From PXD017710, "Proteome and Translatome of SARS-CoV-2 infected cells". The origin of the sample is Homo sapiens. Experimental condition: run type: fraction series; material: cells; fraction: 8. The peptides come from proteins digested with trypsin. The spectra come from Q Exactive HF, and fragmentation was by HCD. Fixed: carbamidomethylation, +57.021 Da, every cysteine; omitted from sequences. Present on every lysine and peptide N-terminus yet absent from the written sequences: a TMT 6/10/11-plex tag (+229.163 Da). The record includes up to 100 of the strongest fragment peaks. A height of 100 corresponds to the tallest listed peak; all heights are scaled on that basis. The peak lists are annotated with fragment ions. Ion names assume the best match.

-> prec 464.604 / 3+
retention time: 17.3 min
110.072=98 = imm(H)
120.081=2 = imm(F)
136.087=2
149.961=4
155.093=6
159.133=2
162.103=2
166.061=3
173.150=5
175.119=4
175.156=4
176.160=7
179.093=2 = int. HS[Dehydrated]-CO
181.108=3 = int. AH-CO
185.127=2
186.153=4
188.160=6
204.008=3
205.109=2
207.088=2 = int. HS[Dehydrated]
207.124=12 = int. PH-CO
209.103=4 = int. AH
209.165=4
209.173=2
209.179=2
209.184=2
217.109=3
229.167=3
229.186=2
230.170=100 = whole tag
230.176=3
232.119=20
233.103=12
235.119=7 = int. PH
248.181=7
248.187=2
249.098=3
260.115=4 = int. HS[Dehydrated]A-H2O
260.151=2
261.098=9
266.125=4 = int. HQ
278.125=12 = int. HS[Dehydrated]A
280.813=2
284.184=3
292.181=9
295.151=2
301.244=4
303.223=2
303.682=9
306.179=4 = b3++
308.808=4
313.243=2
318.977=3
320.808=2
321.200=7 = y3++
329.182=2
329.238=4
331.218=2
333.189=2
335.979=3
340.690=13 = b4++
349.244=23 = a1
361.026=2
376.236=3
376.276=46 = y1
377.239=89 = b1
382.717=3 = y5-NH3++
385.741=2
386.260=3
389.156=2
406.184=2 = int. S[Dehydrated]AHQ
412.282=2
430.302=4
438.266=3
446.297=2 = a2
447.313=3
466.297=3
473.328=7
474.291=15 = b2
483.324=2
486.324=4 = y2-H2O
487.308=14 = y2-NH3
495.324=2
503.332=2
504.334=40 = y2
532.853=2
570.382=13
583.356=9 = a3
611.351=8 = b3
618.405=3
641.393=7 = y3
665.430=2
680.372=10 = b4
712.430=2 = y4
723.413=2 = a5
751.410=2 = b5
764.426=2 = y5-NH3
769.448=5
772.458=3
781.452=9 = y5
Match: FPHS[Dehydrated]AHQK (strong)
PTMs: dehydration on S4; Theoretical neutral mass: 1390.7875 Da; Bonds covered: 7 of 7; Source protein: Large ribosomal subunit protein eL14 (RPL14, P50914); Position in protein: 64-71; Measured neutral mass: 1390.790 Da; Residues whose order the peaks leave open: none